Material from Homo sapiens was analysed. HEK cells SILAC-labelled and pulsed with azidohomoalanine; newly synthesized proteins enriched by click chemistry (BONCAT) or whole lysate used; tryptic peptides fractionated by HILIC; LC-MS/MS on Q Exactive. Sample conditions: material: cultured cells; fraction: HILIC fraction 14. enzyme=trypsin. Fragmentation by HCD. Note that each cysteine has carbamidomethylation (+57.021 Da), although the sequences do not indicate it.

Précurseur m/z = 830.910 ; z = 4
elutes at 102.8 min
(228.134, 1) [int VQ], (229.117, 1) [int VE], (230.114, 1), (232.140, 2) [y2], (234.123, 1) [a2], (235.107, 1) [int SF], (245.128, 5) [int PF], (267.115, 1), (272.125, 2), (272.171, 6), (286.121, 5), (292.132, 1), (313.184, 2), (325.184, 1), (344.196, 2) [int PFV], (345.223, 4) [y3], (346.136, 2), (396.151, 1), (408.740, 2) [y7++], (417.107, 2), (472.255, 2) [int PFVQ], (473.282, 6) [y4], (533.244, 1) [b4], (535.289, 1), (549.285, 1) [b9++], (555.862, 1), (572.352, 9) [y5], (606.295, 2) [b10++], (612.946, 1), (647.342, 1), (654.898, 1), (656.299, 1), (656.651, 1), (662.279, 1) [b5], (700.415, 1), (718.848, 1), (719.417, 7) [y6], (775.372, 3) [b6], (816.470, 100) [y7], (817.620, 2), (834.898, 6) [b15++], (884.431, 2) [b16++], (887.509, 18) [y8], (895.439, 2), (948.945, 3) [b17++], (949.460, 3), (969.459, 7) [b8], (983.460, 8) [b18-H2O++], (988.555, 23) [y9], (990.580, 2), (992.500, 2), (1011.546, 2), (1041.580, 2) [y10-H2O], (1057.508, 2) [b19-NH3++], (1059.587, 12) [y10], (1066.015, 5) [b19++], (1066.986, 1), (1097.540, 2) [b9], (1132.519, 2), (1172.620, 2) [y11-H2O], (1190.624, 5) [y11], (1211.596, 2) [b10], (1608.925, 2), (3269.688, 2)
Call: NFDREIGHKNPSAMAVESFMATAPFVQIGR - very strong, 99%
Modifications: none
Chemical formula: C146H226N42O43S2
Intensity explained: 82%
Organism: Homo sapiens
Measured neutral mass: 3319.611 Da